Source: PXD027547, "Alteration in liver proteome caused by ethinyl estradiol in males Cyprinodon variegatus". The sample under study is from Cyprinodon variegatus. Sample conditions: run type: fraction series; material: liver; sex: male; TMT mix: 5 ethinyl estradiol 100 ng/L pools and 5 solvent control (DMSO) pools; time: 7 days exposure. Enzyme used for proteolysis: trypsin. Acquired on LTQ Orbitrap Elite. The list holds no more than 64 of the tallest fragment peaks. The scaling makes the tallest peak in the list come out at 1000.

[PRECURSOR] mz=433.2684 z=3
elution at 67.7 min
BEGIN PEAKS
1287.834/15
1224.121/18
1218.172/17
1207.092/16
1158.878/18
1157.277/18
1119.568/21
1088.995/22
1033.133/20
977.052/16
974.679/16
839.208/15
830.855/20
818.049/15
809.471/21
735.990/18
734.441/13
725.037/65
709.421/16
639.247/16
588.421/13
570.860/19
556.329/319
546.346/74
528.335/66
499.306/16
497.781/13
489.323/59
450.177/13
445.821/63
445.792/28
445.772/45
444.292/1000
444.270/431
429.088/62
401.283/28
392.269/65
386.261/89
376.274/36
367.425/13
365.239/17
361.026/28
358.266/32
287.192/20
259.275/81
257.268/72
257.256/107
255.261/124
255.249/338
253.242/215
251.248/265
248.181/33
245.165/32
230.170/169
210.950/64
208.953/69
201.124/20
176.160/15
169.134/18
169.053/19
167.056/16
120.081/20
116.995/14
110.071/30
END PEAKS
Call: [+229.1629]-GVP[+15.9949]GPVGP[+15.9949]K[+229.1629] (confidence 0.90)
Modifications: a TMT 6/10/11-plex tag on the N-terminus, oxidation on P3, oxidation on P8 and a TMT 6/10/11-plex tag on K9 | Molecular formula: C53[13C]8H102N12[15N]2O16 | Monoisotopic mass: 1296.7807 Da | Precursor error: +2.0 ppm | Intensity explained: 20% | Observed mass: 1296.783 Da
Fragment assignments:
230.17 → cleaved tag
245.17 → y2++
287.19 → b1
358.27 → a2
376.27 → y1
386.26 → b2
489.32 → y2
499.31 → b3
528.34 → y3-H2O
546.35 → y3
556.33 → b4
734.44 → b6-H2O
809.47 → b7